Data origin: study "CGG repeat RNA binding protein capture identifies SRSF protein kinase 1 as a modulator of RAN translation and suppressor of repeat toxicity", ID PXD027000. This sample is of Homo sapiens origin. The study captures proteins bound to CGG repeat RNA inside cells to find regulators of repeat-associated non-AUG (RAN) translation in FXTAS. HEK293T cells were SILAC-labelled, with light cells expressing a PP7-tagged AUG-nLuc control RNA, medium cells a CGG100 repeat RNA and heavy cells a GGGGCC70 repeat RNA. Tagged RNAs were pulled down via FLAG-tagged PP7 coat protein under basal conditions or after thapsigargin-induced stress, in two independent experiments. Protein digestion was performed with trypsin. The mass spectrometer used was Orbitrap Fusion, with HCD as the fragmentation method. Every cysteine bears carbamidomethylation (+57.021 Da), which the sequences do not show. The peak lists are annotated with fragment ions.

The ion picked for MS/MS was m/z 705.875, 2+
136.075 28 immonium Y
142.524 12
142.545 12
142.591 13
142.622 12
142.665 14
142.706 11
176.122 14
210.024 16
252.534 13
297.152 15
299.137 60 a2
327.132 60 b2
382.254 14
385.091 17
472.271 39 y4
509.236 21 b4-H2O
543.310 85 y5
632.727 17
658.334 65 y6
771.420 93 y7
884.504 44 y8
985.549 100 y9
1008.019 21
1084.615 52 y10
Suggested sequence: YYVTIIDAPGHR(+6.02)
Match confidence: 99%
PTMs: a heavy SILAC label on R12
Monoisotopic mass: 1409.7399 Da
Backbone bonds with an ion: 7 of 11
Order not fixed by the main ion series: P9-R12